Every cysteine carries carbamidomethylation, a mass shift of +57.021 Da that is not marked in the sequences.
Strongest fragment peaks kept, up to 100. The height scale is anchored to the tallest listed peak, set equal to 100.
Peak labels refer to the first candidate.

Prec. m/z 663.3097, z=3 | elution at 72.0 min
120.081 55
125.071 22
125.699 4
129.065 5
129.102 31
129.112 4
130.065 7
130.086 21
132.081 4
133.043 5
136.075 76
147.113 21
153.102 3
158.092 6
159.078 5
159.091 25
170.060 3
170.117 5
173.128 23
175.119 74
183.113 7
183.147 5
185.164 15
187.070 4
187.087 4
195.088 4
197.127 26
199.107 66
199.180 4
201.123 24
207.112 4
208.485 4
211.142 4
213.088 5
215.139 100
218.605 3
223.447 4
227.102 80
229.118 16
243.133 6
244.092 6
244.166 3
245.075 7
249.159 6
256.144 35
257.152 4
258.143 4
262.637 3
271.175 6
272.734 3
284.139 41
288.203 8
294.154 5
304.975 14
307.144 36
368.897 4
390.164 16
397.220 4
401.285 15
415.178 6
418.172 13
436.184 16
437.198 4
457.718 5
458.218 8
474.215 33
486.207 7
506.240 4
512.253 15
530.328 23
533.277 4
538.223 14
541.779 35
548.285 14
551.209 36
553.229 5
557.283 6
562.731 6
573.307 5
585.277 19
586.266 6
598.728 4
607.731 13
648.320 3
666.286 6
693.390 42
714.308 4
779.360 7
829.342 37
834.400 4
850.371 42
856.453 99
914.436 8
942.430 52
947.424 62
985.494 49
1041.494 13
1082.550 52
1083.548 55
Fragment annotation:
y1-H2O: 129.102
y1-NH3: 130.086
imm. C(cam): 133.043
imm. Y: 136.075
y1: 147.113
imm. W: 159.091
b5-H2O^2: 284.139
internal-GHV: 294.154
y2: 307.144
internal-PWI: 397.220
b7^2: 415.178
y3-H2O: 418.172
y3: 436.184
y7^2: 474.215
b4: 486.207
y4: 551.209
a5: 557.283
b5: 585.277
b6: 714.308
b7: 829.342
y6: 850.371
a8: 914.436
b8: 942.430
y7: 947.424
b9: 1041.494
Rank 1: YQGHVEDLVPWIDECK
Certainty: 99%
Molecular formula: C89H130N22O28S
Theoretical neutral mass: 1986.9146 Da
Precursor mass error: -3.7 ppm
Matched intensity: 34%
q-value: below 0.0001
From protein: Microtubule-actin cross-linking factor 1, isoforms 1/2/3/4 (Macf1, Q9QXZ0)
Protein's organism: Mus musculus
Residues the ladder does not order: Y1-H4, W11-I12

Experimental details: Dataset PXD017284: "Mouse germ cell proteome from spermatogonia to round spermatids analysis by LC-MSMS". The sample was prepared from Mus musculus. Recorded for this sample: material: male germ cells; time: round spermatids; fraction: fraction 1. The peptides come from proteins digested with trypsin. The instrument in this experiment was Q Exactive HF; ions were fragmented by HCD.